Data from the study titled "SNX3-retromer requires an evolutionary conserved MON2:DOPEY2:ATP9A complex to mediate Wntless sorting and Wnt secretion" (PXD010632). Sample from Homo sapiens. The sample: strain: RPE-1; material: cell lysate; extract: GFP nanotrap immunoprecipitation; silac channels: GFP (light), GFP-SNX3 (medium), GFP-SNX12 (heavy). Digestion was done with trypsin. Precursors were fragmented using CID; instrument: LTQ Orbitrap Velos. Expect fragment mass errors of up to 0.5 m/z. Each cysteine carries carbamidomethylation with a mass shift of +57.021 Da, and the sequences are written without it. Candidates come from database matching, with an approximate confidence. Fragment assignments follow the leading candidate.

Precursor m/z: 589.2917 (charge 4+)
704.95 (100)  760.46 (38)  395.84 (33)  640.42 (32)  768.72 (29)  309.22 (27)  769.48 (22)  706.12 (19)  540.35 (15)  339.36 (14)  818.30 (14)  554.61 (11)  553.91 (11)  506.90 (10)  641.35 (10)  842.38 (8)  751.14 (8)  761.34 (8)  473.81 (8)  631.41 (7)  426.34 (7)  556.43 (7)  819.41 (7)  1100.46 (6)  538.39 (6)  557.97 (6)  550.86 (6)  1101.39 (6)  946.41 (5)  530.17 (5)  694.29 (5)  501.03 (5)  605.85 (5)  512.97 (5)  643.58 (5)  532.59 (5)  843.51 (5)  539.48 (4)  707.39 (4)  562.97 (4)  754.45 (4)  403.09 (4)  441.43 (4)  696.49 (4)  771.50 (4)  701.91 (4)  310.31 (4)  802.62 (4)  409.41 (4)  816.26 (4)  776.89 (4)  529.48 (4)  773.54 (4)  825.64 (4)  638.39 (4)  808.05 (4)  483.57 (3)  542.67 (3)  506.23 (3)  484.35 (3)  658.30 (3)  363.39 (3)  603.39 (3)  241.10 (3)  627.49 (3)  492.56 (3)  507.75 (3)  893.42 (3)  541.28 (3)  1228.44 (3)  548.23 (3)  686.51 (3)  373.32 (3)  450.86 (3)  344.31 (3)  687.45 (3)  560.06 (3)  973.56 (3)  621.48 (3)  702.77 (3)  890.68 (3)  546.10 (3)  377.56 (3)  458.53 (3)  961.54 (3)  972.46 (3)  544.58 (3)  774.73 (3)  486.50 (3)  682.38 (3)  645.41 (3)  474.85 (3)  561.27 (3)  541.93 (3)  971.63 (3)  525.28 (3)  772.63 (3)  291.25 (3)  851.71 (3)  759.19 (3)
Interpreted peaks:
309.22,y3
540.35,y9^2
640.42,y11^2
704.95,y12^2
768.72,y13^2
818.30,b6
946.41,b7
506.90,y13-H2O^3
819.41,b6 M+1
Peptide: CLHM(ox)FLQEEAIDR(+10)NYVPGK(+8)
Probability: 99%
Close rivals: none
Mods: oxidation on M4, a heavy SILAC label on R13 and a heavy SILAC label on K19; Molecular formula: C90[13C]12H158N22[15N]6O31S2; Calculated monoisotopic mass: 2353.1314 Da; Explained intensity: 33%; Bonds covered: 5 of 18; Source protein: Sorting nexin-12 (SNX12, Q9UMY4); Species: Homo sapiens; Observed mass: 2353.138 Da